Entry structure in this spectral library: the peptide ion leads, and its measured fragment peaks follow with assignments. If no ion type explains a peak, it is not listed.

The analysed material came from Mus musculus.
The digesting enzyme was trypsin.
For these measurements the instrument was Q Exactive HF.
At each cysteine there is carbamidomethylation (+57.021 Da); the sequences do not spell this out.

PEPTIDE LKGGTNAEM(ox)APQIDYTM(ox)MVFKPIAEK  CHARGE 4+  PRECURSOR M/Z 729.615
BEGIN PEAKS
101.071  96 [immonium Q]
102.055  142 [immonium E]
104.053  79 [immonium M]
120.081  107 [immonium F]
129.102  999 [y1-H2O]
130.086  112 [y1-NH3]
136.076  159 [immonium Y]
147.113  264 [y1]
198.124  145 [internal-PQ-CO]
226.119  790 [internal-PQ]
242.186  148 [b2]
276.155  117 [y2]
277.085  144 [internal-EM(ox)]
339.202  164 [b4-NH3]
347.192  199 [y3]
348.123  144 [internal-AEM(ox)]
386.203  178 [b8 2+]
450.715  92 [b9-H2O 2+]
451.209  102 [b9-NH3 2+]
454.229  207 [internal-PQID]
459.721  354 [b9 2+]
539.319  93 [y5-H2O]
557.329  623 [y5]
571.319  102 [b6]
642.357  206 [b7]
642.995  639 [y16 3+]
655.848  180 [y11 2+]
685.424  207 [y6]
737.379  146 [y12 2+]
737.880  159 [y12 2+ M+1]
754.378  82 [b8-NH3]
762.892  168 [y13-CH4SO 2+]
771.400  254 [b8]
794.890  355 [y13 2+]
819.439  128 [y14-CH4SO 2+]
832.493  445 [y7]
851.432  449 [y14 2+]
854.431  87 [b9-CH4SO]
906.948  171 [y15-NH3 2+]
915.466  138 [y15 2+]
918.439  135 [b9]
925.476  147 [b10-CH4SO]
931.562  132 [y8]
931.990  209 [y16-CH4SO 2+]
961.477  86 [a10]
963.989  639 [y16 2+]
964.490  841 [y16 2+ M+1]
989.472  469 [b10]
999.507  85 [y17 2+]
1000.012  118 [y17 2+ M+1]
1062.600  138 [y9]
END PEAKS
Match probability: 0.95

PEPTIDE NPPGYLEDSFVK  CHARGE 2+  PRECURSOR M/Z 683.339
BEGIN PEAKS
102.055  72 [immonium E]
120.081  162 [immonium F]
129.102  271 [y1-H2O]
130.086  177 [y1-NH3]
136.076  77 [immonium Y]
147.113  376 [y1]
155.082  138 [internal-PG]
184.108  750 [a2]
195.076  88 [b2-NH3]
212.103  276 [b2]
246.181  121 [y2]
291.144  69 [b3-H2O]
292.129  84 [b3-NH3]
309.155  59 [b3]
318.145  106 [internal-PGY]
480.282  202 [y4]
577.790  394 [y10 2+]
595.306  103 [y5]
626.316  741 [y11 2+]
724.351  197 [y6]
837.434  238 [y7]
1000.498  146 [y8]
1057.519  363 [y9]
1136.564  58 [y10-H2O]
1154.573  999 [y10]
END PEAKS
Match probability: 0.99

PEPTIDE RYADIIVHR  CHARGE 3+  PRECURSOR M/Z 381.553
BEGIN PEAKS
110.072  116 [immonium H]
158.093  39 [y1-NH3]
175.119  403 [y1]
207.113  156 [internal-YA-CO]
235.107  42 [internal-YA]
262.669  49 [y4 2+]
295.151  37 [y2-NH3]
312.177  309 [y2]
350.216  30 [internal-IVH]
391.208  47 [b3]
394.221  41 [y3-NH3]
411.246  839 [y3]
506.236  999 [b4]
524.330  256 [y4]
619.319  460 [b5]
732.403  55 [b6]
END PEAKS
Match probability: 0.99